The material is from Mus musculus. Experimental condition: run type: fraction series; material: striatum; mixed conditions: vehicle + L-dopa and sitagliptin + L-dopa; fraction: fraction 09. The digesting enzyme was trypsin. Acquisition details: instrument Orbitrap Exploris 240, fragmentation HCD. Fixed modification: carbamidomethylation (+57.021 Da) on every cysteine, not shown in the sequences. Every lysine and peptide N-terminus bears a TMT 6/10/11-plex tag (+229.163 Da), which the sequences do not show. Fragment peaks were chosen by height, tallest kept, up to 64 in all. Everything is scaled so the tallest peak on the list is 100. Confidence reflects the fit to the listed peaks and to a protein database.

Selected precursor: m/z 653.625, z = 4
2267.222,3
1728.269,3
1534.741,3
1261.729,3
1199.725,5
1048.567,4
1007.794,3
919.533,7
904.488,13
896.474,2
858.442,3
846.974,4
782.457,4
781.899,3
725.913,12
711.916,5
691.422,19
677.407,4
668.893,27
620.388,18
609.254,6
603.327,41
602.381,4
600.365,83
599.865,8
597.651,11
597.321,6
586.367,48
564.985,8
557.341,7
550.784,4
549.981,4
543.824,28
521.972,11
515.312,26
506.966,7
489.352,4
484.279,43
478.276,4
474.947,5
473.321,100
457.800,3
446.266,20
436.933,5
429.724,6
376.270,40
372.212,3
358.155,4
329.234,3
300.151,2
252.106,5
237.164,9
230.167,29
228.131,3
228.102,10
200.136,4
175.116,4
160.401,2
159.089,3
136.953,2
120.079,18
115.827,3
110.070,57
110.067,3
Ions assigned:
- 473.321: y2
- 600.365: b7++
- 110.070: immonium H
- 586.367: internal-IDK
- 484.279: b9+++
- 603.327: b12+++
- 376.270: y1
- 230.167: tag ion
- 543.824: b6++
- 668.893: b8++
- 515.312: b5++
- 446.266: b8+++
- 691.422: y4
- 120.079: immonium F
- 620.388: y3
- 904.488: b12++
- 725.913: b9++
- 521.972: b10+++
- 237.164: y2++
- 564.985: b11+++
- 557.341: b3
- 919.533: y6
- 252.106: internal-HN
- 1199.725: b7
- 846.974: b11++
- 602.381: y3-H2O
- 200.136: internal-NL-CO
- 1048.567: y7
- 782.457: b10++
- 358.155: internal-LEN[Deamidated]
- 329.234: b1
- 457.800: b4++
- 228.131: internal-NL
- 300.151: internal-N[Deamidated]IA
Peptide: VIDKDGIHNLEN[Deamidated]IAFPK
Certainty: very high, 99%
Mods: deamidation on N12
Formula: C111[13C]12H198N25[15N]3O33
Explained intensity: 84%
Cleavages seen: 15 of 16
Protein: Proteasome subunit beta type-2 (Psmb2, Q9R1P3)
Position in protein: 182-198
Neutral mass: 2610.471 Da
Residues the ladder does not order: I2-D3